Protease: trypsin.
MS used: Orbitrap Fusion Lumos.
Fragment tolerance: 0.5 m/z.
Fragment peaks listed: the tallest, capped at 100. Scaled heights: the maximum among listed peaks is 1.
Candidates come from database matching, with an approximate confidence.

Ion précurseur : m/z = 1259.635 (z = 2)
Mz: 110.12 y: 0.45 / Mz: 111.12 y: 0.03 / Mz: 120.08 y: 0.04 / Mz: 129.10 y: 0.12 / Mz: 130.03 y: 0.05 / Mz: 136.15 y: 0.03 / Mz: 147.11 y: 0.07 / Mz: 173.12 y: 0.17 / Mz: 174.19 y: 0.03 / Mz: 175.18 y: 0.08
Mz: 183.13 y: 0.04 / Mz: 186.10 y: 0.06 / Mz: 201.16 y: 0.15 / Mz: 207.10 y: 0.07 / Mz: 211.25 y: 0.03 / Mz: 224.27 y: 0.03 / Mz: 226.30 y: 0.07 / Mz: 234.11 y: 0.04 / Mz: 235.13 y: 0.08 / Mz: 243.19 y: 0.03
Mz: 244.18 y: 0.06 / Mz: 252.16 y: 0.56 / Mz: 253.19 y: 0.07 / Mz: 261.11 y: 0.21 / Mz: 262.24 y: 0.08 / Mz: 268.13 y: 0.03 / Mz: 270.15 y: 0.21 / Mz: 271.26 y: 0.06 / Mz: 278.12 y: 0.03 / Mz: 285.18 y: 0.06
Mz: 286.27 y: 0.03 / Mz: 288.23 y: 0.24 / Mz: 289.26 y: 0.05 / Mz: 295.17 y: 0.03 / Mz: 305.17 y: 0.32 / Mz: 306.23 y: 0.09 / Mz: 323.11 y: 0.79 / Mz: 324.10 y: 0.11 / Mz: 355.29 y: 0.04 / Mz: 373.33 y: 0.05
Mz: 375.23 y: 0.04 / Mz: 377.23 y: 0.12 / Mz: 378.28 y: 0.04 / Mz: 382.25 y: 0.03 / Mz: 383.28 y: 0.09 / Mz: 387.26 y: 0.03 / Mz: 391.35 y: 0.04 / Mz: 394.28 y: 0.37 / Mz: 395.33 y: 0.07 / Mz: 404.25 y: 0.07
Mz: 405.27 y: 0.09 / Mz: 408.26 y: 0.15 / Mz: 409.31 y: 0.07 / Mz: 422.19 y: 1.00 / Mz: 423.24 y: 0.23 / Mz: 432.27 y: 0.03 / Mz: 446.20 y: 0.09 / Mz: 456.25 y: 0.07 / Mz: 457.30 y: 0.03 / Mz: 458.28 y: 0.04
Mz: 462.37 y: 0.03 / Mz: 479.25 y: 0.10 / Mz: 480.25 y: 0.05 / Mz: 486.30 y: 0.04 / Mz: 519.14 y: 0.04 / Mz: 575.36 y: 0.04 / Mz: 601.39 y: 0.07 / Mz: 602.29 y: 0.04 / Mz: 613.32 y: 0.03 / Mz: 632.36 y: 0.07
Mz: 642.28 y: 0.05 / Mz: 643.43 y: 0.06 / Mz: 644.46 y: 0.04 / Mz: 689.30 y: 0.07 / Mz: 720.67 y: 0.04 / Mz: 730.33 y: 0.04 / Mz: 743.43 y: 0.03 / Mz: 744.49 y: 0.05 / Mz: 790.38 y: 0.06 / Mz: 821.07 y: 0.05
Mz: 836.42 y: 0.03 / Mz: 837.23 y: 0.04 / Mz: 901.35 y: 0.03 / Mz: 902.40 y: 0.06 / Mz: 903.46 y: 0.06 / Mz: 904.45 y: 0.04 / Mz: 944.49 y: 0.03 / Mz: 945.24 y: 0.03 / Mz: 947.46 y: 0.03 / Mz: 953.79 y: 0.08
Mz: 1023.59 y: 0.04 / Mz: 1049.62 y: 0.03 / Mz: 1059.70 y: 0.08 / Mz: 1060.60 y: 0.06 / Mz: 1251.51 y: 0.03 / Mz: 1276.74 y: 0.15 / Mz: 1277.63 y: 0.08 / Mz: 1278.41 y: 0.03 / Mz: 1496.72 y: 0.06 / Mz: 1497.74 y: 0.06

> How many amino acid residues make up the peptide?
Residues: 23.

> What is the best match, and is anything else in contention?
HNAVPLGFADGYPYLLTNEASLR
Est. probability: 0.99

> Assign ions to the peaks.
m/z 120.08: F immonium
m/z 136.15: Y immonium
m/z 175.18: y1
m/z 234.11: b2-H2O
m/z 235.13: b2-NH3
m/z 252.16: b2
m/z 270.15: y2-H2O
m/z 288.23: y2
m/z 295.17: a3
m/z 305.17: b3-H2O
m/z 323.11: b3
m/z 375.23: y3
m/z 394.28: a4
m/z 404.25: b4-H2O
m/z 405.27: b4-NH3
m/z 422.19: b4
m/z 423.24: b4 iso1
m/z 446.20: y4
m/z 575.36: y5
m/z 632.36: b6
m/z 790.38: y7
m/z 836.42: b8
m/z 903.46: y8
m/z 904.45: y8 iso1
m/z 1276.74: y11
m/z 1277.63: y11 iso1
m/z 1496.72: y13
m/z 1497.74: y13 iso1

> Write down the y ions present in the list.
y1, y2, y3, y4, y5, y7, y8, y11 and y13.

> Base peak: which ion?
At m/z 422.19 the ion is b4, which denotes the first 4 residues (HNAV), charge 1+.

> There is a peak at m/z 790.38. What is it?
Assignment for m/z 790.38: y7, i.e. the last 7 residues (TNEASLR), charge 1+.

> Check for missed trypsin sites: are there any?
None.